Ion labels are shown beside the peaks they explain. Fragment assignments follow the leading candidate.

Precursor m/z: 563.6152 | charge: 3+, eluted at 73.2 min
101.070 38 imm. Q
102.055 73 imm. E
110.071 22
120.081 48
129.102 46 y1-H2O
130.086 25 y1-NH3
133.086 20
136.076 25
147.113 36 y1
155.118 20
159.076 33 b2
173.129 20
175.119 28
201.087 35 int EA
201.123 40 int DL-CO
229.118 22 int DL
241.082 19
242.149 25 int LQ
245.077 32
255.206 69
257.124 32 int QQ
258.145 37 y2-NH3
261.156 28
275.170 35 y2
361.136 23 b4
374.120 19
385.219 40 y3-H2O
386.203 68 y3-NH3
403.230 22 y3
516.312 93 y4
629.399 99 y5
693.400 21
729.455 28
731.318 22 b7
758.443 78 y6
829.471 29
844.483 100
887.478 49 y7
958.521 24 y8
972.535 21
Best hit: ASSDLQEAEELLQQK
Probability correct: 99%
Modifications: none
Theoretical neutral mass: 1687.8265 Da
Precursor error: -1.6 ppm
Intensity explained: 64%
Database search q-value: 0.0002
Source protein: Male fertility factor kl3 (kl-3, A8Y5B7)
Organism: Drosophila melanogaster
Stretches of unproven order: A1-S2, S3-D4, L5-E7

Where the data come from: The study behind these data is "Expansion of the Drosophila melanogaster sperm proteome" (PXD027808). Material from Drosophila melanogaster was analysed. Sample conditions: strain: w1118; material: sperm from seminal vesicles; time: 7 days old; medium: cornmeal medium. Digestion was done with trypsin. Mass spectrometer: Q Exactive.